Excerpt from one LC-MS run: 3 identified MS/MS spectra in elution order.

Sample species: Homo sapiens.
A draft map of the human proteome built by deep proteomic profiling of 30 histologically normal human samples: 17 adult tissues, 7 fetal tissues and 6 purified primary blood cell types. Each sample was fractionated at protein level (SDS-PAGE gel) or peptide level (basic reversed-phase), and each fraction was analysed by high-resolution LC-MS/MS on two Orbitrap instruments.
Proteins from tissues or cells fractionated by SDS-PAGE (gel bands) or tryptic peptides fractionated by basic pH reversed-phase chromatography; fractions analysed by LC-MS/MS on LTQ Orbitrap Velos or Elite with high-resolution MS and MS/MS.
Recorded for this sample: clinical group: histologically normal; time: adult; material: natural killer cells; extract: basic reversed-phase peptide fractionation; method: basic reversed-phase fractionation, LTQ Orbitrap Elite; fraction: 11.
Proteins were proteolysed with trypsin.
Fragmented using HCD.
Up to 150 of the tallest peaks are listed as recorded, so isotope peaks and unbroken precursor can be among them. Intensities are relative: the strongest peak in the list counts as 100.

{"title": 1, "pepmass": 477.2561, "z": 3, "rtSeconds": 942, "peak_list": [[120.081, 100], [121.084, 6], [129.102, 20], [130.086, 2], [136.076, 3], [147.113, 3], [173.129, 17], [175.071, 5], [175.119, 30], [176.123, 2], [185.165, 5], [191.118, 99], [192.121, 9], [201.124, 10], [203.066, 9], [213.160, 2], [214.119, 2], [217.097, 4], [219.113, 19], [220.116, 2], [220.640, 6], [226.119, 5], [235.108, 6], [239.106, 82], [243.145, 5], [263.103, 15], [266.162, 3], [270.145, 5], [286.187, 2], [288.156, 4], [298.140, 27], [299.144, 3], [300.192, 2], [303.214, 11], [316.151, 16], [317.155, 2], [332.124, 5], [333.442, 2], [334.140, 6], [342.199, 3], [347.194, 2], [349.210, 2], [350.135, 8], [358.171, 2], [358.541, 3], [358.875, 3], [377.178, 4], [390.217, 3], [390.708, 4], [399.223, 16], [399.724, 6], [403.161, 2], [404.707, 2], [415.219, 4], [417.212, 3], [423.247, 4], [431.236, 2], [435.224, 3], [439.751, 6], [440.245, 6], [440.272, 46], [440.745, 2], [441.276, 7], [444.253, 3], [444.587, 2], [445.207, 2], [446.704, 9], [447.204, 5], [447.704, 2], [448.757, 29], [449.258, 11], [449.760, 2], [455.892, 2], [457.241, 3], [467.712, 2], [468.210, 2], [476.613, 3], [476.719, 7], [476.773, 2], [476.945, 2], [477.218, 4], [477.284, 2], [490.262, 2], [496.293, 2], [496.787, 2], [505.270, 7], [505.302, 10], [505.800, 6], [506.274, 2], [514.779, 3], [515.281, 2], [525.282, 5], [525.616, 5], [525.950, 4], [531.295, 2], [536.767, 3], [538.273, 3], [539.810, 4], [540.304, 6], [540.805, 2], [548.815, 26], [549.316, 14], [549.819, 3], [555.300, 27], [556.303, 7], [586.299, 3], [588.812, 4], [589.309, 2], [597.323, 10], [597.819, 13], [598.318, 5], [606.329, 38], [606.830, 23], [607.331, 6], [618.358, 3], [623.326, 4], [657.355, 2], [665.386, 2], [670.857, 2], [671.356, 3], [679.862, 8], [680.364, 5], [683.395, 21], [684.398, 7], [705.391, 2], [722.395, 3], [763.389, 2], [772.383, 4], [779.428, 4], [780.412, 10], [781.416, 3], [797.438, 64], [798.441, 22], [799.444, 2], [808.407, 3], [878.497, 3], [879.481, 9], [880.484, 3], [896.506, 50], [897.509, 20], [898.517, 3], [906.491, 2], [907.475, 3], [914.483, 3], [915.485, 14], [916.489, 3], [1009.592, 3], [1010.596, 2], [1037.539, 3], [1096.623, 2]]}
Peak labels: 175.119 y1 +R | 303.214 y2 +K | 440.272 y3 +H | 220.640 y3++ | 555.300 y4 +D | 683.395 y5 +K | 342.199 y5++ | 797.438 y6 +N | 399.223 y6++ | 896.506 y7 +V | 448.757 y7++ | 1009.592 y8 +I | 505.302 y8++ | 1096.623 y9 +S | 548.815 y9++ | 606.329 y10++ +D | 679.862 y11++ +F | 219.113 b2 +AF | 334.140 b3 +D | 286.187 y2-NH3 | 423.247 y3-NH3 | 538.273 y4-NH3 | 665.386 y5-H2O | 779.428 y6-H2O | 780.412 y6-NH3 | 390.217 y6-H2O++ | 390.708 y6-NH3++ | 878.497 y7-H2O | 879.481 y7-NH3 | 439.751 y7-H2O++ | 440.245 y7-NH3++ | 496.293 y8-H2O++ | 496.787 y8-NH3++ | 539.810 y9-H2O++ | 540.304 y9-NH3++ | 597.323 y10-H2O++ | 597.819 y10-NH3++ | 670.857 y11-H2O++ | 403.161 b4-H2O | 191.118 a2 | 173.129 int. SI-CO | 175.071 int. DS-CO | 185.165 int. IV-CO | 201.124 int. SI | 203.066 int. DS | 213.160 int. IV | 214.119 int. VN | 235.108 int. FD-CO | 243.145 int. NK | 263.103 int. FD | 266.162 int. HK | 298.140 int. DSI-H2O | 300.192 int. SIV | 316.151 int. DSI | 332.124 int. FDS-H2O | 350.135 int. FDS | 358.171 int. NKD | 415.219 int. DSIV | 457.241 int. VNKD | 120.081 F immonium | 121.084 F immonium isotope | 176.123 y1 isotope | 192.121 a2 isotope | 220.116 b2 isotope | 299.144 int. DSI-H2O isotope | 317.155 int. DSI isotope | 399.724 y6++ isotope | 440.745 y7-NH3++ isotope | 441.276 y3 isotope | 449.258 y7++ isotope | 449.760 y7++ 2nd isotope | 505.800 y8++ isotope | 540.805 y9-NH3++ isotope | 549.316 y9++ isotope | 549.819 y9++ 2nd isotope | 556.303 y4 isotope | 598.318 y10-NH3++ isotope | 606.830 y10++ isotope | 607.331 y10++ 2nd isotope | 671.356 y11-H2O++ isotope | 680.364 y11++ isotope | 684.398 y5 isotope | 781.416 y6-NH3 isotope | 798.441 y6 isotope | 799.444 y6 2nd isotope | 880.484 y7-NH3 isotope | 897.509 y7 isotope | 898.517 y7 2nd isotope | 1010.596 y8 isotope
Top hit: AFDSIVNKDHKR - 0.99
Chemical formula: C62H100N20O19 | Explained intensity: 78% | Bond coverage: 11 of 11 | Precursor neutral mass: 1428.746 Da | Order not fixed by the main ion series: none

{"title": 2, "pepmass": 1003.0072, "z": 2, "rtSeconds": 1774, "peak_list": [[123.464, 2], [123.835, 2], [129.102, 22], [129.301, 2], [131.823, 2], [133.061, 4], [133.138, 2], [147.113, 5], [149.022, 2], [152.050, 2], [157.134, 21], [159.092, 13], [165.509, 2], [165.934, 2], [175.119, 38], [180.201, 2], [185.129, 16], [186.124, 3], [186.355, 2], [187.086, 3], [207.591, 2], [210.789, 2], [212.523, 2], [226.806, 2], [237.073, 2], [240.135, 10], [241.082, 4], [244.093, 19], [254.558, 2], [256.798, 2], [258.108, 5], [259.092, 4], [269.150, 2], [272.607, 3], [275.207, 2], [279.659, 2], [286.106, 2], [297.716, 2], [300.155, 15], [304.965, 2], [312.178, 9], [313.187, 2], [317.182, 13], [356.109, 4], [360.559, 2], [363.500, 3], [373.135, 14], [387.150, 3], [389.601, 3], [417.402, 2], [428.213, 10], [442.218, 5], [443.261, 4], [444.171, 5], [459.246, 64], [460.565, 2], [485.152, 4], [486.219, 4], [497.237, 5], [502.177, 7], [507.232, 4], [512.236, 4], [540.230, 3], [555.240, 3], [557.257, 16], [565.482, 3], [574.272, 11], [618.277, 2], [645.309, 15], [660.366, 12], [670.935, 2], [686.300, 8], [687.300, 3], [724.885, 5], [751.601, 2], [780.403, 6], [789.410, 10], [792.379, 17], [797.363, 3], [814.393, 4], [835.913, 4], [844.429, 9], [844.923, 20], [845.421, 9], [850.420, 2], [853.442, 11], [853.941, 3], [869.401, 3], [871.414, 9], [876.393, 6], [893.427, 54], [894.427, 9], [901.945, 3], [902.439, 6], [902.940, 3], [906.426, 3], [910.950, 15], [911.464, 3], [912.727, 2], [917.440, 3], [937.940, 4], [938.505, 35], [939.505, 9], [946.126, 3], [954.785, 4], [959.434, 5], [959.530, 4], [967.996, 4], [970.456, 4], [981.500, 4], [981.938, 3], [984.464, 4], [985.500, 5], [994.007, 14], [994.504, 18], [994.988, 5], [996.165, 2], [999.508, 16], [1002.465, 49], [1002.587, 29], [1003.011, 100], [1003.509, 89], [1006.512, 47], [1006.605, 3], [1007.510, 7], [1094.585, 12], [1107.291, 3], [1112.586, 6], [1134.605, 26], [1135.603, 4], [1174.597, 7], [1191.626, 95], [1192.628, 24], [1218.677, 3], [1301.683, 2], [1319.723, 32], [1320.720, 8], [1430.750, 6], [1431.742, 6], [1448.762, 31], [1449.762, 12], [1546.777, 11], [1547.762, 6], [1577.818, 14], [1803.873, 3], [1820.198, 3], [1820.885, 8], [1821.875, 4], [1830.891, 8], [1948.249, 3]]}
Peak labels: 175.119 y1 +R | 312.178 y2 +H | 459.246 y3 +F | 574.272 y4 +D | 645.309 y5 +A | 792.379 y6 +F | 893.427 y7 +T | 1006.512 y8 +I | 1134.605 y9 +K | 1191.626 y10 +G | 1319.723 y11 +K | 660.366 y11++ | 1448.762 y12 +E | 724.885 y12++ | 1577.818 y13 +E | 789.410 y13++ | 853.442 y14++ +Q | 1820.885 y15 +D | 910.950 y15++ | 185.129 b2 +AI | 300.155 b3 +D | 428.213 b4 +Q | 557.257 b5 +E | 686.300 b6 +E | 814.393 b7 +K | 871.414 b8 +G | 999.508 b9 +K | 1112.586 b10 +I | 1546.777 b14 | 1830.891 b16 +FH | 442.218 y3-NH3 | 876.393 y7-NH3 | 1174.597 y10-NH3 | 1430.750 y12-H2O | 780.403 y13-H2O++ | 844.429 y14-H2O++ | 844.923 y14-NH3++ | 1803.873 y15-NH3 | 901.945 y15-H2O++ | 902.439 y15-NH3++ | 540.230 b5-NH3 | 797.363 b7-NH3 | 981.500 b9-H2O | 1094.585 b10-H2O | 157.134 a2 | 994.007 precursor-H2O++ | 1003.011 precursor++ | 186.124 int. KG | 241.082 int. EE-H2O | 244.093 int. DQ | 258.108 int. QE | 259.092 int. EE | 373.135 int. DQE | 387.150 int. QEE | 443.261 int. EKGK | 486.219 int. IDQE | 502.177 int. DQEE | 687.300 b6 isotope | 845.421 y14-NH3++ isotope | 853.941 y14++ isotope | 894.427 y7 isotope | 902.940 y15-NH3++ isotope | 994.504 precursor-H2O++ isotope | 1003.509 precursor++ isotope | 1007.510 y8 isotope | 1135.603 y9 isotope | 1192.628 y10 isotope | 1320.720 y11 isotope | 1431.742 y12-H2O isotope | 1449.762 y12 isotope | 1821.875 y15 isotope
Top hit: AIDQEEKGKITFADFHR - 0.99
Chemical formula: C89H137N25O28 | Explained intensity: 74% | Bond coverage: 15 of 16 | Precursor neutral mass: 2004.000 Da | Order not fixed by the main ion series: A1-I2

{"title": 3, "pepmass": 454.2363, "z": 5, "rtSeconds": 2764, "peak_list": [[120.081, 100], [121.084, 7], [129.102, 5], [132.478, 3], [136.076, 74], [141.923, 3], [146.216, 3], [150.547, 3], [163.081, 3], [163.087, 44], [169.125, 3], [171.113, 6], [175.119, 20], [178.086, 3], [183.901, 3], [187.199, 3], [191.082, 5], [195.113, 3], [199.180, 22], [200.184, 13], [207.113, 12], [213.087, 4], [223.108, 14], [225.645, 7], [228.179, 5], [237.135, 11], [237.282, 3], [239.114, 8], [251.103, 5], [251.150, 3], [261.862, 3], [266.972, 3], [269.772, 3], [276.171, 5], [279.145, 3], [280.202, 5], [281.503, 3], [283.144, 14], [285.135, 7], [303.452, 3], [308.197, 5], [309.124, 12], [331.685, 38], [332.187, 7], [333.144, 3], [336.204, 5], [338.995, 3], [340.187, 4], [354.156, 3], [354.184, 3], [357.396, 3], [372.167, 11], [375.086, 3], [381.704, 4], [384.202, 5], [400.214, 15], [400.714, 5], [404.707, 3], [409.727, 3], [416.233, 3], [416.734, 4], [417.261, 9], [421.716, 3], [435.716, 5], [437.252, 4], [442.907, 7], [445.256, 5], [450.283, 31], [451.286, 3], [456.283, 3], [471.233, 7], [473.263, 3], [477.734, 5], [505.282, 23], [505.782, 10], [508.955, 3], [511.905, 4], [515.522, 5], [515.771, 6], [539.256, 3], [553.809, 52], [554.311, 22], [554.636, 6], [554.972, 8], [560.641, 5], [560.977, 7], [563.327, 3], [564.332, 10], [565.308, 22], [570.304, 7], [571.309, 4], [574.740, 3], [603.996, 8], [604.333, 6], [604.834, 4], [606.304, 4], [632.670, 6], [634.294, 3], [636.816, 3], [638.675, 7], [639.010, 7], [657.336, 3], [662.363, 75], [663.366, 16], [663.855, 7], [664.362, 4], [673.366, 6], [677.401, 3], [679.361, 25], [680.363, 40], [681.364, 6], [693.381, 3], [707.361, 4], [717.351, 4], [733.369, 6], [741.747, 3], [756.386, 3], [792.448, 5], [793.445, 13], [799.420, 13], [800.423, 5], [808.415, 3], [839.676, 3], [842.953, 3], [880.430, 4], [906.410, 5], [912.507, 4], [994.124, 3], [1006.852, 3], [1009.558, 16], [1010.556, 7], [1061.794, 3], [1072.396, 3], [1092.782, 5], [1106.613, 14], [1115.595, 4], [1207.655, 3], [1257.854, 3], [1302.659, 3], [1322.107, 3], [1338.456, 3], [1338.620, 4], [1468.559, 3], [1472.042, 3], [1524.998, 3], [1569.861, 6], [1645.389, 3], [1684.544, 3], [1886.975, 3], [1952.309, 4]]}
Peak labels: 175.119 y1 +R | 450.283 y3 +FK | 225.645 y3++ | 565.308 y4 +D | 662.363 y5 +P | 331.685 y5++ | 799.420 y6 +H | 400.214 y6++ | 912.507 y7 +L | 1009.558 y8 +P | 505.282 y8++ | 1106.613 y9 +P | 553.809 y9++ | 1207.655 y10 +T | 560.641 y14+++ | 638.675 y16+++ +SF | 191.082 b1 +[+43.0058]-F | 663.855 y11-H2O++ | 163.087 a1 | 756.386 precursor+++ | 195.113 int. PP | 213.087 int. PD | 223.108 int. YS-CO | 237.135 int. HV | 239.114 int. HT | 251.103 int. YS | 251.150 int. LH | 276.171 int. FK | 285.135 int. FH | 308.197 int. PPL | 336.204 int. HVV | 354.156 int. SFH-H2O | 372.167 int. SFH | 384.202 int. FHV | 437.252 int. VVHT | 445.256 int. PPLH | 471.233 int. SFHV | 473.263 int. HVVH | 657.336 int. PPLHPD | 120.081 F immonium | 136.076 Y immonium | 121.084 F immonium isotope | 332.187 y5++ isotope | 400.714 y6++ isotope | 451.286 y3 isotope | 505.782 y8++ isotope | 554.311 y9++ isotope | 560.977 y14+++ isotope | 639.010 y16+++ isotope | 663.366 y5 isotope | 664.362 y11-H2O++ isotope | 800.423 y6 isotope | 1010.556 y8 isotope
Top hit: [+43.0058]-FYSFHVVHTPPLHPDFKR - 0.99
Chemical formula: C109H151N29O25 | Explained intensity: 61% | Bond coverage: 12 of 17 | Precursor neutral mass: 2266.145 Da | Order not fixed by the main ion series: S3-F4, H5-H8, F16-K17